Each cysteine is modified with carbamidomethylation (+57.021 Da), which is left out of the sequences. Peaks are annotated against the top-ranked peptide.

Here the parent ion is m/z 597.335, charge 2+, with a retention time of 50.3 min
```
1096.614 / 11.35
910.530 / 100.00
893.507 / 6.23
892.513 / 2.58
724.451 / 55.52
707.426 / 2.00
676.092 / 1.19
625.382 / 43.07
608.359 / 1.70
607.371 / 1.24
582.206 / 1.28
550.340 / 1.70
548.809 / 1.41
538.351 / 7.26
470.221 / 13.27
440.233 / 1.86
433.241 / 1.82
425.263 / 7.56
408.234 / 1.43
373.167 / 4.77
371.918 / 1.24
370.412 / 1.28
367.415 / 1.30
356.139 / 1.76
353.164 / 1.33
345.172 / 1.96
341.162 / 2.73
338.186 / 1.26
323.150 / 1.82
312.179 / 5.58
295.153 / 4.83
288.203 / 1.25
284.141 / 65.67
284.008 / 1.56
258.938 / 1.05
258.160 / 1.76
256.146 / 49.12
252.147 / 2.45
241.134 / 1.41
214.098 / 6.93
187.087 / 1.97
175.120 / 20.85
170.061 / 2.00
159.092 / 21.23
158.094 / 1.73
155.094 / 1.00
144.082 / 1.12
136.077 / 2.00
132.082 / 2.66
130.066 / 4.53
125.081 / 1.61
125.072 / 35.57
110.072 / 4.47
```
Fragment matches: imm(H) = 110.07, y1-NH3+ = 158.09, imm(W) = 159.09, y1+ = 175.12, a2+ = 256.15, b2+ = 284.14, y2-NH3+ = 295.15, y2+ = 312.18, WW-CO internal = 345.17, WW internal = 373.17, y3-NH3+ = 408.23, y3+ = 425.26, b3+ = 470.22, y4+ = 538.35, y8++ = 548.81, y5-H2O+ = 607.37, y5-NH3+ = 608.36, y5+ = 625.38, y6-NH3+ = 707.43, y6+ = 724.45, y7-H2O+ = 892.51, y7-NH3+ = 893.51, y7+ = 910.53, y8+ = 1096.61
Match: PWWVSLLHR
Estimated confidence: very strong
Close rivals: n/a
Formula: C59H84N16O11
Calculated monoisotopic mass: 1192.6505 Da
Share of listed intensity explained: 83%
Measured neutral mass: 1192.655 Da
Order not fixed by the main ion series: none

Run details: Source species: Homo sapiens. Fragmentation was carried out by HCD.